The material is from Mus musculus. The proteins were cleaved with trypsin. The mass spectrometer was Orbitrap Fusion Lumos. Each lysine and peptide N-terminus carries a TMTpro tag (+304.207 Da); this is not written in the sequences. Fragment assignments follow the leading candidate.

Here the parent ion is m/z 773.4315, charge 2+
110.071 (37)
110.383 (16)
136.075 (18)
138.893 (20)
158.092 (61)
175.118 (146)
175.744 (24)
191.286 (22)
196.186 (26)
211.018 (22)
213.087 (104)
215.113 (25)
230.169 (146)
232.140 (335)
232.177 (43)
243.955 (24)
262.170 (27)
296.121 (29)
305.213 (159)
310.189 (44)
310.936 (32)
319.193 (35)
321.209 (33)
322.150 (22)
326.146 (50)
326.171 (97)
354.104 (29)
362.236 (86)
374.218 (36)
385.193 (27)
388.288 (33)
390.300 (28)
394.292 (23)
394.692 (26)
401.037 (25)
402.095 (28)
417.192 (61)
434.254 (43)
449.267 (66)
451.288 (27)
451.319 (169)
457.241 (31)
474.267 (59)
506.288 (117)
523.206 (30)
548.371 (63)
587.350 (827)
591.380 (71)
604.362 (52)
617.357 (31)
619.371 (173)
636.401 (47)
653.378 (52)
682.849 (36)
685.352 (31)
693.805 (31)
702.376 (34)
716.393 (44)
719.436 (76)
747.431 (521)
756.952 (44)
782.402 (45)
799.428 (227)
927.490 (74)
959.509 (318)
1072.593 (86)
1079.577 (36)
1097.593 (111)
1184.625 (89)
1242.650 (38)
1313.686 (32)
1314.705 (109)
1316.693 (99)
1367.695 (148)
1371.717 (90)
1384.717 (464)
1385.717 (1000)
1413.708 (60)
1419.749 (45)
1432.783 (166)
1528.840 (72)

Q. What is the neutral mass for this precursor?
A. 1544.848 Da, which is the difference m/z − 1.00728 multiplied by 2.

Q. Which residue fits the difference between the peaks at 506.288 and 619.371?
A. The gap equals 113.083 and corresponds to leucine or isoleucine (L/I), which has a residue mass of 113.084.

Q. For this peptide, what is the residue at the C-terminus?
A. Arginine (R).

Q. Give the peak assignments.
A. {"y1 +R": 175.12, "y2 +G": 232.14, "y4 +IE": 474.27, "y5 +L": 587.35, "y6 +D": 702.38, "y7 +P": 799.43, "y8 +Q": 927.49, "y10 +GL": 1097.59, "y11 +S": 1184.63, "b1 +G": 362.24, "b2 +S": 449.27, "b3 +G": 506.29, "b4 +L": 619.37, "b5 +Q": 747.43, "b7 +PD": 959.51, "b8 +L": 1072.59, "y1-NH3": 158.09, "y2-NH3": 215.11, "y4-NH3": 457.24, "y6-NH3": 685.35, "y7-NH3": 782.40, "y10-H2O": 1079.58, "a4": 591.38, "a5": 719.44, "PD internal": 213.09, "PDL internal": 326.17, "tag ion": 305.21}

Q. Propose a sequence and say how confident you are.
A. GSGLQPDLIEGR
Posterior probability: 99%

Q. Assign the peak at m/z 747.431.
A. m/z 747.431, ion b5, the first 5 residues (GSGLQ), charge 1+.